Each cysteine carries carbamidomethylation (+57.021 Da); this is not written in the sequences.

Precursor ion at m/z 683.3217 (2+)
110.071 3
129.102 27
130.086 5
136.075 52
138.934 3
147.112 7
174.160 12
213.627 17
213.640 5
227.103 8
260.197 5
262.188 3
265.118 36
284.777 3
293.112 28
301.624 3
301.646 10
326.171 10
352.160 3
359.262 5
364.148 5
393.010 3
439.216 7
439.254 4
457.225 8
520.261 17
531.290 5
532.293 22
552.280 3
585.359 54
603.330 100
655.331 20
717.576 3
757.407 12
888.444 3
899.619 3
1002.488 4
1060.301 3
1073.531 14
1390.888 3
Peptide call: YEANMGDPEVLK
Match confidence: 99%
Other candidates: none
Modifications: none
Monoisotopic mass: 1364.6282 Da
Bonds covered: 8 of 11
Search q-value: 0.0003
Residues the ladder does not order: Y1-E2, G6-D7, P8-E9
Ions assigned: y1 +K (147.112), y2 +L (260.197), y3 +V (359.262), y5 +PE (585.359), y7 +GD (757.407), y8 +M (888.444), y9 +N (1002.488), y10 +A (1073.531), b2 +YE (293.112), b3 +A (364.148), y1-H2O (129.102), y1-NH3 (130.086), a2 (265.118), int. PE (227.103), int. PEV (326.171), int. PEVL (439.254), immonium Y (136.075)

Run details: The proteins underwent trypsin digestion. Spectra from Q Exactive HF-X. Multiply charged fragments may be listed at their singly charged m/z, since the data were charge-deconvoluted.